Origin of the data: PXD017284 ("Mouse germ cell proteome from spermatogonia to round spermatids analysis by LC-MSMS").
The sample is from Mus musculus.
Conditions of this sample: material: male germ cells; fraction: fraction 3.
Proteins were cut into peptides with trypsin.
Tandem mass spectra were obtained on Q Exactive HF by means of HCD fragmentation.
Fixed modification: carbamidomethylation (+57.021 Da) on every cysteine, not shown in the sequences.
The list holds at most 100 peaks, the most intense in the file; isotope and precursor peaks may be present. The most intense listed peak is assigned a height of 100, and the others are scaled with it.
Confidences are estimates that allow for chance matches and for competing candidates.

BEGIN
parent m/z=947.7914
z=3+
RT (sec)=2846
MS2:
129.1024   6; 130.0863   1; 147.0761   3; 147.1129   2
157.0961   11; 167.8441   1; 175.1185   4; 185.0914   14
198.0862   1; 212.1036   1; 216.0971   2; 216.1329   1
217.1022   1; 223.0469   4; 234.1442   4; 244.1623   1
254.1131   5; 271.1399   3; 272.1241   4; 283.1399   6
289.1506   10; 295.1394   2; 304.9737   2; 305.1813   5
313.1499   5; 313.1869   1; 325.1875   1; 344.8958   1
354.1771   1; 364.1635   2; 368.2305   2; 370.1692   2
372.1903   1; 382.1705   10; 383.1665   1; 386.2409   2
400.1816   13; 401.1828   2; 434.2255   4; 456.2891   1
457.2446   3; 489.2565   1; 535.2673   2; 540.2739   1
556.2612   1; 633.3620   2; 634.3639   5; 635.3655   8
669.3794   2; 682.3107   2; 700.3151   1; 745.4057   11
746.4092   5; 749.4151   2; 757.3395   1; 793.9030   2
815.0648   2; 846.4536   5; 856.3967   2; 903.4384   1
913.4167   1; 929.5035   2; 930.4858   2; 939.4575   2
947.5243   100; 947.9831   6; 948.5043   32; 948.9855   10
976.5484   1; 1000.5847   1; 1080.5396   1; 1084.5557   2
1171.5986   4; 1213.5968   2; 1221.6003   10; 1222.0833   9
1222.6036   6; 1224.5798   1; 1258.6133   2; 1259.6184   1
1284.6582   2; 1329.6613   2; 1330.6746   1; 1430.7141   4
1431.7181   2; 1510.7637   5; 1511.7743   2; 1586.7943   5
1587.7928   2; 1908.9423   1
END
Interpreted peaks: y1 at 147.11, y2 at 234.14, y3 at 305.18, y4 at 434.23, y5 at 535.27, y7 at 745.41, y8 at 846.45, y10 at 1084.56, y11 at 1171.60, y12 at 1258.61, y13 at 1329.66, y14 at 1430.71, y16 at 1586.79, y16++ at 793.90, y22++ at 1080.54, y25++ at 1221.60, b2 at 185.09, b3 at 272.12, b4 at 400.18, b7 at 682.31, b10 at 939.46, y1-H2O at 129.10, y1-NH3 at 130.09, y2-H2O at 216.13, y9-H2O at 929.50, y9-NH3 at 930.49, b3-H2O at 254.11, b4-H2O at 382.17, a2 at 157.10, SQ-H2O internal at 198.09, SQ internal at 216.10, QPG internal at 283.14, PSQ-H2O internal at 295.14, PSQ internal at 313.15, GVGV internal at 313.19, SQPG internal at 370.17, ASSH internal at 383.17, PGQSGL internal at 540.27, b4 iso1 at 401.18, y7 iso1 at 746.41, y12 iso1 at 1259.62, y13 iso1 at 1330.67, y14 iso1 at 1431.72, y16 iso1 at 1587.79
Top candidate: SPSQPGQSGLCGVGVTASSHTTPLTEASK
Conf.: 99%
PTMs: only the fixed ones | Error: -3.1 ppm | Share of listed intensity explained: 41% | Backbone bonds with an ion: 18 of 28 | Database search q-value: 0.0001 | Organism: Mus musculus | Observed mass: 2840.352 Da | Stretches of unproven order: S1-P2, P5-Q7, S8-L10, C11-V13, G14-V15, H20-T21, P23-L24